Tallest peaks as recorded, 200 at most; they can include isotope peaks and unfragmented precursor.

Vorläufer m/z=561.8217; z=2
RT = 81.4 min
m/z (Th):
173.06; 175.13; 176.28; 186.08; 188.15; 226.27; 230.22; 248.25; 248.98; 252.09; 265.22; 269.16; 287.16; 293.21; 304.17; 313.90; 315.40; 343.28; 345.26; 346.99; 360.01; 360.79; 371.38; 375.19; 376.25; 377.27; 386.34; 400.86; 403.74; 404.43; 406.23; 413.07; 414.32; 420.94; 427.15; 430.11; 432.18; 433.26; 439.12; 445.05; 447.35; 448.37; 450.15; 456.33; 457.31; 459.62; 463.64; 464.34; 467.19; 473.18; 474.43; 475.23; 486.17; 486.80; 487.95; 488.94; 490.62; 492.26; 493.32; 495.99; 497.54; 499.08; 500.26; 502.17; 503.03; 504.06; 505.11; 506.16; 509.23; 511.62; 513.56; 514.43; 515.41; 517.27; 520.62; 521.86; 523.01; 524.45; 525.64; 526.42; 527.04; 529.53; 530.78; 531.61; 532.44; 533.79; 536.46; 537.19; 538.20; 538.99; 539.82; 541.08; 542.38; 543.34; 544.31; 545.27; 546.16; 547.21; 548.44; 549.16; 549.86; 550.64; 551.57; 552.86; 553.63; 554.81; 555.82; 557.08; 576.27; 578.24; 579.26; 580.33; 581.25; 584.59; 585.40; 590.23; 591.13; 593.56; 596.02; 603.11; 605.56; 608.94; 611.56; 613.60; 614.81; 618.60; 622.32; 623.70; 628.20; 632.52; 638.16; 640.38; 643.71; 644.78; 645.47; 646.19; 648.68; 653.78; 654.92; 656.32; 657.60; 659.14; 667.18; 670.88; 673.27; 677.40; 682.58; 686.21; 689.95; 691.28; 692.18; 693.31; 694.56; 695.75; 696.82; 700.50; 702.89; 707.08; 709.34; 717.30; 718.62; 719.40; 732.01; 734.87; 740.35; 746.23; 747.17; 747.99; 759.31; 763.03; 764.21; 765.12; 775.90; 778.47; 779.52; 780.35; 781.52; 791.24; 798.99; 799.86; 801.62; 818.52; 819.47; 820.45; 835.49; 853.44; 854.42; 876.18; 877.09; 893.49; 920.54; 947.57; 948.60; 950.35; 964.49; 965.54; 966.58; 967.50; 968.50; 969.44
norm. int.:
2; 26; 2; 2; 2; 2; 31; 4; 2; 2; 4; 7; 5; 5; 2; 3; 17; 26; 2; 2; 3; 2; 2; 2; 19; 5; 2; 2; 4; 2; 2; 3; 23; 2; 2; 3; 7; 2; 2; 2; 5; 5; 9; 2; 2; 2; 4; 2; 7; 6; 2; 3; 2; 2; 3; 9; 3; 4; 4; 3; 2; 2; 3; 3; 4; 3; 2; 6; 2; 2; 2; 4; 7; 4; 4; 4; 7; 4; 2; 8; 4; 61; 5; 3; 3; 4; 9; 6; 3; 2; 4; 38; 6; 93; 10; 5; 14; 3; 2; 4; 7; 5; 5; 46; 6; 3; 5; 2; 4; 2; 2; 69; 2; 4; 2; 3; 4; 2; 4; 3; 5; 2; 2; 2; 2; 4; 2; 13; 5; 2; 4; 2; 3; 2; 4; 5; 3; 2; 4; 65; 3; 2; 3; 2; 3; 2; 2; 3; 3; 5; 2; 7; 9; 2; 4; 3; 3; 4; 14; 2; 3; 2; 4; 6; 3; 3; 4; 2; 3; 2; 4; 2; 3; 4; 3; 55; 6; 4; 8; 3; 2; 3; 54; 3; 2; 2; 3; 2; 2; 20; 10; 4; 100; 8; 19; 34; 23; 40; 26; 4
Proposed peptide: (tmt)-LAEIYER
Assignment confidence: 99%
Formula: C48[13C]4H84N11[15N]O15
Mass error: +0.4 ppm
Explained intensity: 41%
Cleavages seen: 6 of 6
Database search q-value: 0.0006
Order not shown by the fragments: none
What each peak is: 175.13 y1; 304.17 y2; 315.40 a1; 343.28 b1; 386.34 a2; 414.32 b2; 450.15 y3-NH3; 467.19 y3; 543.34 b3; 544.31 b3 13C; 552.86 prec-H2O^2; 580.33 y4; 581.25 y4 13C; 656.32 b4; 709.34 y5; 780.35 y6; 781.52 y6 13C; 819.47 b5; 820.45 b5 13C; 920.54 a6; 948.60 b6

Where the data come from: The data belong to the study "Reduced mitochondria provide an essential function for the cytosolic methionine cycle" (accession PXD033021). Organism(s): Paratrimastix pyriformis. Conditions of this sample: material: cells; tmt channels: differential centrifugation subcellular fractions (LOPIT). Digested with trypsin. The instrument in this experiment was Orbitrap Fusion; ions were fragmented by CID. The fragment scans are low resolution (about ±0.5 m/z).